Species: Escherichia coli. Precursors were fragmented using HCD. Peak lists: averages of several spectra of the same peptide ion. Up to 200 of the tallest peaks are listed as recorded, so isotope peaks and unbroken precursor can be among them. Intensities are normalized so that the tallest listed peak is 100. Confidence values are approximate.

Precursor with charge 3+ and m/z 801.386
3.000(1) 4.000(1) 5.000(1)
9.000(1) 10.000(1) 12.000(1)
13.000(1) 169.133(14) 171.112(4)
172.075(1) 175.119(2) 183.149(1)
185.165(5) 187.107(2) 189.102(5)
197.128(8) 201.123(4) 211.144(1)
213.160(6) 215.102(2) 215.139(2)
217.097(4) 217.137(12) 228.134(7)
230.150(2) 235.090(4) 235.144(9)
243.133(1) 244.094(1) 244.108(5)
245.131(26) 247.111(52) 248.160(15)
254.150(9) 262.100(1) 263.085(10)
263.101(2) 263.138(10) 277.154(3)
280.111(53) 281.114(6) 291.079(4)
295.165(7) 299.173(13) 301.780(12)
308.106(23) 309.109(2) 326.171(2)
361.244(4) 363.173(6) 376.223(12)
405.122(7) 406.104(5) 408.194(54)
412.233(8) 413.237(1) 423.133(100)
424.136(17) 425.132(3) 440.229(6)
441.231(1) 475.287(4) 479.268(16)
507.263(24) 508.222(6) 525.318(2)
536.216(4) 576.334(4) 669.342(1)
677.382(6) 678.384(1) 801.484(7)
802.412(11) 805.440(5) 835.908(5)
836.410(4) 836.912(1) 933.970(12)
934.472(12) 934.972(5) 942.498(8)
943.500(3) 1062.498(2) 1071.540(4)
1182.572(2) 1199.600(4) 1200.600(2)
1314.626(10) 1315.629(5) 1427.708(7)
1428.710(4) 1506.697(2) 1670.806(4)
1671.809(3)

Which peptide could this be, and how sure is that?
C[Carbamidomethyl]FDLPVGWLDQEHQTTNITK
Probability: 0.99

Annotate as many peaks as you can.
423.133 [b3], 280.111 [a2], 308.106 [b2], 424.136 [b3 M+1], 248.160 [y2], 169.133 [int PV-CO], 933.970 [y16^2], 934.472 [y16^2 M+1], 1314.626 [y11], 254.150 [int PVG], 942.498 [y8], 197.128 [int PV], 228.134 [int NI], 1427.708 [y12], 405.122 [b3-H2O], 440.229 [int PVGW], 508.222 [a4], 281.114 [a2 M+1], 677.382 [y6], 835.908 [y14^2], 244.108 [int GW], 1315.629 [y11 M+1], 934.972 [y16^2 M+2], 805.440 [y7], 1199.600 [y10], 536.216 [b4], 1428.710 [y12 M+1], 1670.806 [y14], 576.334 [y5], 836.410 [y14^2 M+1], 1071.540 [y9], 475.287 [y4], 361.244 [y3], 943.500 [y8 M+1], 1671.809 [y14 M+1], 425.132 [b3 M+2], 309.109 [b2 M+1], 230.150 [y2-H2O], 326.171 [int DLP], 215.139 [int IT], 1200.600 [y10 M+1], 1182.572 [y10-NH3], 263.101 [int FD], 836.912 [y14^2 M+2], 678.384 [y6 M+1], 441.231 [int PVGW M+1], 244.094 [int DQ], 211.144 [int LP], 183.149 [int LP-CO]

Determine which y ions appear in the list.
y2, y3, y4, y5, y6, y7, y8, y9, y10, y11, y12, y14 and y16.